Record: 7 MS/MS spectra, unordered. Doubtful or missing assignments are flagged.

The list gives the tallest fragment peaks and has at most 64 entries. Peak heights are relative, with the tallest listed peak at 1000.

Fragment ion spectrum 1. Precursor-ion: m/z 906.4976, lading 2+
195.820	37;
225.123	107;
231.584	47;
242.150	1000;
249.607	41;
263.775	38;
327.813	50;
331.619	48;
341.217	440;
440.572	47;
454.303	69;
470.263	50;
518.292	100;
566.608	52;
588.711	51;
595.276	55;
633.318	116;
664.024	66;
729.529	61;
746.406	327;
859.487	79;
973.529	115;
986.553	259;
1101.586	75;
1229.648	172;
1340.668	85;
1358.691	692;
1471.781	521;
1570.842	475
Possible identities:
1. LQVIEQQNIIDELTR, 0.99
Measured neutral mass: 1810.981 Da
Identified fragments:
y4: 518.292
y5 +D: 633.318
y6 +I: 746.406
y7 +I: 859.487
y8 +N: 973.529
y9 +Q: 1101.586
y10 +Q: 1229.648
y11 +E: 1358.691
y12 +I: 1471.781
y13 +V: 1570.842
b2 +LQ: 242.150
b3 +V: 341.217
b4 +I: 454.303
y11-H2O: 1340.668
b2-NH3: 225.123
int. QVIE: 470.263

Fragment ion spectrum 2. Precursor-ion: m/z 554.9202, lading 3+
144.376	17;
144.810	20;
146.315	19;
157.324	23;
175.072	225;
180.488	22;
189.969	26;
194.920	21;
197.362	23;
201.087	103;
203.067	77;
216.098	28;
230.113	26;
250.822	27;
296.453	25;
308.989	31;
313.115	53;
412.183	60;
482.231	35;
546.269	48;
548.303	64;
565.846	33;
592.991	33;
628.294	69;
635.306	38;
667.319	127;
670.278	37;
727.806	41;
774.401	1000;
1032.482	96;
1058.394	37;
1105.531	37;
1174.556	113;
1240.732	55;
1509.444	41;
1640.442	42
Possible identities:
1. DSQSAAAEEPETDGKK, 0.90
Measured neutral mass: 1661.739 Da
Identified fragments:
y5: 548.303
y7 +PE: 774.401
y9 +EE: 1032.482
y11 +AA: 1174.556
b2 +DS: 203.067
b3-H2O: 313.115
a2: 175.072
int. AE: 201.087
int. SQ: 216.098
int. SAA: 230.113
int. PETDGK: 628.294

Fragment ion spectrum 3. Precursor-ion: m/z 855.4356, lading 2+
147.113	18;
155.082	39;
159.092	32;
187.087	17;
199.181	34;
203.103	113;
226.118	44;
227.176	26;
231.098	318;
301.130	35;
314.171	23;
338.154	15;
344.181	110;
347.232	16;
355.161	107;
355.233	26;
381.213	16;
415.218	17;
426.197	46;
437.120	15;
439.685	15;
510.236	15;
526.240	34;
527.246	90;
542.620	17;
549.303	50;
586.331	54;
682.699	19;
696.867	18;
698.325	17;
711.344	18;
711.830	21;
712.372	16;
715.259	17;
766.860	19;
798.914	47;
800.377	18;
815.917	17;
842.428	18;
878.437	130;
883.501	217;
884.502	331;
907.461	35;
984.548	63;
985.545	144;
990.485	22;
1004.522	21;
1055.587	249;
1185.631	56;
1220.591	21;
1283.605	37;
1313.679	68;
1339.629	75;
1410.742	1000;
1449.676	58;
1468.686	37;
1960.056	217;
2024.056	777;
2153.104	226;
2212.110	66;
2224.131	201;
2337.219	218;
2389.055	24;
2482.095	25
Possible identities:
1. GGWPGAEATPSLPLGGSR, 0.90
Measured neutral mass: 1708.857 Da
Identified fragments:
y6: 586.331
y9 +PSL: 883.501
y10 +T: 984.548
y11 +A: 1055.587
b3 +GGW: 301.130
b6 +PGA: 526.240
y15-NH3++: 696.867
W immonium: 159.092

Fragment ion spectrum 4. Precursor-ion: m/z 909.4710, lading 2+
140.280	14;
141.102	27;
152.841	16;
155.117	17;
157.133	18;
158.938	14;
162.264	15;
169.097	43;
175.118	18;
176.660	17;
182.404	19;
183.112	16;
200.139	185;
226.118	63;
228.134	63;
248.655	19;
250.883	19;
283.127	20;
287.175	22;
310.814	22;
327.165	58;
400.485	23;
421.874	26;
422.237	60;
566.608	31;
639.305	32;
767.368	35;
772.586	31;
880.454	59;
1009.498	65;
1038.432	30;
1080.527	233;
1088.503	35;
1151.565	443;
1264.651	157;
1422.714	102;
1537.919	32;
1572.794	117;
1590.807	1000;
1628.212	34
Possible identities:
1. NLPAGTLAAEIQETFSR, 0.99
Measured neutral mass: 1816.927 Da
Identified fragments:
y1 +R: 175.118
y5: 639.305
y6 +Q: 767.368
y7 +I: 880.454
y8 +E: 1009.498
y9 +A: 1080.527
y10 +A: 1151.565
y11 +L: 1264.651
y13 +GT: 1422.714
y15 +PA: 1590.807
b2 +NL: 228.134
y15-H2O: 1572.794
a2: 200.139
int. PA-CO: 141.102
int. PA: 169.097
int. PAG: 226.118
int. PAGT: 327.165

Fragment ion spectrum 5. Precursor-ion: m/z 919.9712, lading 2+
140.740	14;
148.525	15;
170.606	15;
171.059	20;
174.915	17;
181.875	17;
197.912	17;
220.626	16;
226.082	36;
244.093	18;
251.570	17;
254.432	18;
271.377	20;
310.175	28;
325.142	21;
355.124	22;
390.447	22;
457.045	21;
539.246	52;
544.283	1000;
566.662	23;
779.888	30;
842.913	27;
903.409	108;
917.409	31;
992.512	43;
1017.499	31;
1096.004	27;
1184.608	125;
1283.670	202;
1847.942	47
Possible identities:
1. AAENGLVNGENLIPNGTR, 0.60
2. another sequence or form, 0.40
Measured neutral mass: 1837.928 Da
Identified fragments:
y5: 544.283
y11: 1184.608
y12 +V: 1283.670
b6-NH3: 539.246
int. EN-H2O: 226.082
int. EN: 244.093

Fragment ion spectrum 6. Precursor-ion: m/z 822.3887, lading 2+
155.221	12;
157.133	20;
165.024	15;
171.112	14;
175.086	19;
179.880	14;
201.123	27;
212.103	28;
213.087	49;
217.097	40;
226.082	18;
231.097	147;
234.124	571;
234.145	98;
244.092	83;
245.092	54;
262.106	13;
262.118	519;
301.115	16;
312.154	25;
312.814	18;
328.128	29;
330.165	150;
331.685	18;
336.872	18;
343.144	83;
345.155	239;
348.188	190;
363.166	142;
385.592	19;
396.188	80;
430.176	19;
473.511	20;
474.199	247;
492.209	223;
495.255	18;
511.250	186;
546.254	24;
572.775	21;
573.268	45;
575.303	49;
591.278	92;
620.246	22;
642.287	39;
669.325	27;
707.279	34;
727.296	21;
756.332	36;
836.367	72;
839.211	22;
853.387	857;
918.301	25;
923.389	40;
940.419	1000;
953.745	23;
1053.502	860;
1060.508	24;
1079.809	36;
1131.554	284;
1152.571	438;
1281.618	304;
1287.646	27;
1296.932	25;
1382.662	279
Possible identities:
1. NFTEVLSPNMYNSK, 0.99
Measured neutral mass: 1642.763 Da
Identified fragments:
y2 +SK: 234.145
y3 +N: 348.188
y4 +Y: 511.250
y5 +M: 642.287
y6 +N: 756.332
y7 +P: 853.387
y8 +S: 940.419
y9 +L: 1053.502
y10 +V: 1152.571
y11 +E: 1281.618
y12 +T: 1382.662
b2 +NF: 262.118
b3 +T: 363.166
b4 +E: 492.209
b5 +V: 591.278
y7-NH3: 836.367
y8-NH3: 923.389
b2-NH3: 245.092
b3-H2O: 345.155
b4-H2O: 474.199
b5-H2O: 573.268
a2: 234.124
int. LS: 201.123
int. PN: 212.103
int. TE-H2O: 213.087
int. TE: 231.097
int. TEV-H2O: 312.154
int. TEV: 330.165
int. PNM: 343.144
int. SPNM: 430.176
int. PNMYN: 620.246
int. PNMYNS: 707.279

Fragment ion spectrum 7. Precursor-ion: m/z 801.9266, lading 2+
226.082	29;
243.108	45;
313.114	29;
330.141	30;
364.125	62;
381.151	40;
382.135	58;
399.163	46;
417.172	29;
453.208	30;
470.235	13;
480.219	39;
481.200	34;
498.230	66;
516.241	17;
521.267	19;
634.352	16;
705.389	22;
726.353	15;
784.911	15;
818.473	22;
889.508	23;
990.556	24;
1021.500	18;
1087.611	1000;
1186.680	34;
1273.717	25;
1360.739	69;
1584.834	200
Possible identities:
1. QNSSVPTALALTSASR, 0.99
Measured neutral mass: 1601.839 Da
Identified fragments:
y5: 521.267
y6 +L: 634.352
y7 +A: 705.389
y8 +L: 818.473
y9 +A: 889.508
y10 +T: 990.556
y11 +P: 1087.611
y12 +V: 1186.680
y13 +S: 1273.717
y14 +S: 1360.739
b2 +QN: 243.108
b3 +S: 330.141
b4 +S: 417.172
b5 +V: 516.241
b2-NH3: 226.082
b3-NH3: 313.114
b4-H2O: 399.163
b5-H2O: 498.230

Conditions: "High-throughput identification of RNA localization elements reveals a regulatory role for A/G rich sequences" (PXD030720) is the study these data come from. Sample: Mus musculus. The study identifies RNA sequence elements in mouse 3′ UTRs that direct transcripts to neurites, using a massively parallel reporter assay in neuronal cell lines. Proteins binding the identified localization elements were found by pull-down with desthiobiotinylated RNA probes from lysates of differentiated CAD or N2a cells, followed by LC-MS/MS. Enzyme: trypsin. Data acquired on Q Exactive HF. Charge deconvolution was applied to those fragments whose charge was readable.